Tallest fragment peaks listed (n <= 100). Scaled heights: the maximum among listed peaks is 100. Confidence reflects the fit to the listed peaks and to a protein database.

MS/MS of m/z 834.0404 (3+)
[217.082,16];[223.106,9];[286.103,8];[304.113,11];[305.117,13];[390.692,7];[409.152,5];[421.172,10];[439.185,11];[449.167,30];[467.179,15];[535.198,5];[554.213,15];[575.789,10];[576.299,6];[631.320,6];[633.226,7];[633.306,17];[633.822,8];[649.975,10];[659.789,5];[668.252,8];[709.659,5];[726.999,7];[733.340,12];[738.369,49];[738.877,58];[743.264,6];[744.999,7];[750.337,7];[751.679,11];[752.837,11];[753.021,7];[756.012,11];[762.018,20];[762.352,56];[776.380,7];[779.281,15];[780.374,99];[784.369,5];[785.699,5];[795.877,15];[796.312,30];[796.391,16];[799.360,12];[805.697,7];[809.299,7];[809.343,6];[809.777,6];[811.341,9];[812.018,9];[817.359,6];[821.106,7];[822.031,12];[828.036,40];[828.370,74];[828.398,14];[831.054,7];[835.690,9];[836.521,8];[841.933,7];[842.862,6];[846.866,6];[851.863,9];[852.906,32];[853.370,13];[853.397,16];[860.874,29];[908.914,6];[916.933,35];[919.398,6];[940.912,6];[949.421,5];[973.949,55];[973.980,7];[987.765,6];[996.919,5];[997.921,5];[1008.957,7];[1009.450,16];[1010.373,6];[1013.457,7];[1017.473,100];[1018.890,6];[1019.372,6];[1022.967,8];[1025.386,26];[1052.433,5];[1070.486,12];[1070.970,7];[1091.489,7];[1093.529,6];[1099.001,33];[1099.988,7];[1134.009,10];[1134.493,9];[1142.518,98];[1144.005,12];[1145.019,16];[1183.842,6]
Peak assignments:
mz,ion
780.374,y6
390.692,y6 2+
575.789,y9 2+
633.306,y10 2+
738.369,y12 2+
795.877,y13 2+
852.906,y14 2+
916.933,y15 2+
973.949,y16 2+
1017.473,y17 2+
1099.001,y18 2+
1142.518,y19 2+
762.018,y19 3+
217.082,b2
304.113,b3
467.179,b4
554.213,b5
668.252,b6
796.312,b7
1025.386,b9
811.341,b14 2+
860.874,b15 2+
1008.957,y17-NH3 2+
1134.009,y19-NH3 2+
286.103,b3-H2O
449.167,b4-H2O
779.281,b7-NH3
851.863,b15-H2O 2+
439.185,a4
828.036,parent-H2O 3+
828.370,parent-NH3 3+
535.198,internal PYC[Carbamidomethyl]N
1009.450,y17-NH3 2+ iso1
What it could be:
- SESYSNQNDPIDRDVPYC[Carbamidomethyl]NVK [99%]
PTMs: carbamidomethylation on C18
Formula: C104H158N30O40S
Cleavages seen: 12 of 20
Order not shown by the fragments: S1-E2, P10-I11, R13-D14, P16-K21

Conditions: organism=Adineta vaga. Sample details: material: whole animal soluble protein extract. The peptides come from proteins digested with trypsin. Mass spectrometer used: timsTOF Pro.